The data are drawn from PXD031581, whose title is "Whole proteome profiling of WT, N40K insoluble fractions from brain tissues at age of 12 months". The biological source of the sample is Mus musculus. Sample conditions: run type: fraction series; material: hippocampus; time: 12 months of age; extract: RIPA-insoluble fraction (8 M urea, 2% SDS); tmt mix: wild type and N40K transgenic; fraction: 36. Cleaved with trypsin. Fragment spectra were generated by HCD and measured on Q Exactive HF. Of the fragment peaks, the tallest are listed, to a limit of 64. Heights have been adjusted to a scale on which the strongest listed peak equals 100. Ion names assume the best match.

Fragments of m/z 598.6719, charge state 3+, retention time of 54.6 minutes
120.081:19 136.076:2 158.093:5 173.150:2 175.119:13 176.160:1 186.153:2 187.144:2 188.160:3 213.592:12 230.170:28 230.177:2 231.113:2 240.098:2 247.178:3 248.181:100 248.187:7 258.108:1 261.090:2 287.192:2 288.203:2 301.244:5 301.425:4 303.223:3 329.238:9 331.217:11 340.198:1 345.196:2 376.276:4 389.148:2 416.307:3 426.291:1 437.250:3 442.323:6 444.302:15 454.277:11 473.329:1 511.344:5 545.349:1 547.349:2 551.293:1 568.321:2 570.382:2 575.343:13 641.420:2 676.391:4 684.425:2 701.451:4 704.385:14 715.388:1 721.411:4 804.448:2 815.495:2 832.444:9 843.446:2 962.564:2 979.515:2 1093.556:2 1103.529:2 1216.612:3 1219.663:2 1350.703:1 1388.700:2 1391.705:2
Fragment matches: 175.119 -> y1 +R, 962.564 -> y8, 1219.663 -> y10 +EQ, 575.343 -> b5, 704.385 -> b6 +E, 832.444 -> b7 +Q, 158.093 -> y1-NH3, 547.349 -> a5, 676.391 -> a6, 804.448 -> a7, 120.081 -> imm. F
Best candidate: RHAPLEQLVRQGSFR
P(correct): 0.45
Other contenders: another sequence or form, 0.55